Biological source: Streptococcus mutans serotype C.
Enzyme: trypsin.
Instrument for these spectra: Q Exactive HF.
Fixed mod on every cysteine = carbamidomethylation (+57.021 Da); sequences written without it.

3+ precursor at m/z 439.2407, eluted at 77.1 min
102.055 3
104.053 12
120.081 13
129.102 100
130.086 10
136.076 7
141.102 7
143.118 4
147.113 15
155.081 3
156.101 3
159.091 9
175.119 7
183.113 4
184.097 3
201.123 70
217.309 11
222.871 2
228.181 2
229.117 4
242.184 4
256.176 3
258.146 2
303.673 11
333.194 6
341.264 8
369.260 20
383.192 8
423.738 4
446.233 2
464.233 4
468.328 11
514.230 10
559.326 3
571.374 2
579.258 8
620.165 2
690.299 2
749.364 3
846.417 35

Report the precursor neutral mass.
Result 1314.700 Da; calc: (m/z − 1.00728) × 3.

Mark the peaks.
147.113 y1 +K, 333.194 y2 +W, 464.233 y3 +M, 579.258 y4 +D, 749.364 y6 +GL, 846.417 y7 +P, 229.117 b2 +DL, 129.102 y1-H2O, 130.086 y1-NH3, 201.123 a2, 155.081 PG internal, 242.184 IK internal, 383.192 PGLD internal, 514.230 PGLDM internal, 104.053 imm(M), 159.091 imm(W)

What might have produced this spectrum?
DLIKPGLDMWK, probability 0.99